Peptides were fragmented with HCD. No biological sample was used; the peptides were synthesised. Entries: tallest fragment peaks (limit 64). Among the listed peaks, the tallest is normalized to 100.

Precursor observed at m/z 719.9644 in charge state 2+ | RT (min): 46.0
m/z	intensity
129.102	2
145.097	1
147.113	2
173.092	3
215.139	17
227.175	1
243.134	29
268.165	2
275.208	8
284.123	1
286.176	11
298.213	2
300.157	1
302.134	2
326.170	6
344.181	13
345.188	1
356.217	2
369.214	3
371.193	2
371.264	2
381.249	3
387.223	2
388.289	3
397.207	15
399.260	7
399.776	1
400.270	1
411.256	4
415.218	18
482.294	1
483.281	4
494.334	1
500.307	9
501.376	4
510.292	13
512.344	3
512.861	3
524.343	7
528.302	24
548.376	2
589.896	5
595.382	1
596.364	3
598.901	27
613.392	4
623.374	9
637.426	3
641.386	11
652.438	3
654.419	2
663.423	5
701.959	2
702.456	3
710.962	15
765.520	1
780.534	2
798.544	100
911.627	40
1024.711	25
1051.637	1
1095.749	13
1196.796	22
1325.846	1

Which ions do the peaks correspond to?
147.11	y1 +K
275.21	y2 +K
388.29	y3 +I
501.38	y4 +L
798.54	y7 +PTV
399.78	y7²⁺
911.63	y8 +L
1024.71	y9 +L
512.86	y9²⁺
1095.75	y10 +A
548.38	y10²⁺
1196.80	y11 +T
598.90	y11²⁺
1325.85	y12 +E
663.42	y12²⁺
243.13	b2 +LE
344.18	b3 +T
415.22	b4 +A
528.30	b5 +L
641.39	b6 +L
1051.64	b10
129.10	y1-H2O
371.26	y3-NH3
780.53	y7-H2O
589.90	y11-H2O²⁺
654.42	y12-H2O²⁺
326.17	b3-H2O
397.21	b4-H2O
510.29	b5-H2O
623.37	b6-H2O
215.14	a2
387.22	a4
500.31	a5
613.39	a6
710.96	prec-H2O²⁺
145.10	internal TA-CO
173.09	internal TA
227.18	internal LL
268.17	internal TAL-H2O
284.12	internal ETA-H2O
286.18	internal TAL
298.21	internal ALL
302.13	internal ETA
399.26	internal TALL
524.34	internal PTVLI
652.44	internal PTVLIK

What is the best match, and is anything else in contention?
LETALLPTVLIKK
How sure: 99%

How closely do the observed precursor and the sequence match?
That is an error of -1.9 ppm, since the calculated m/z is 719.9658.

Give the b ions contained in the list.
b2, b3, b4, b5, b6 and b10.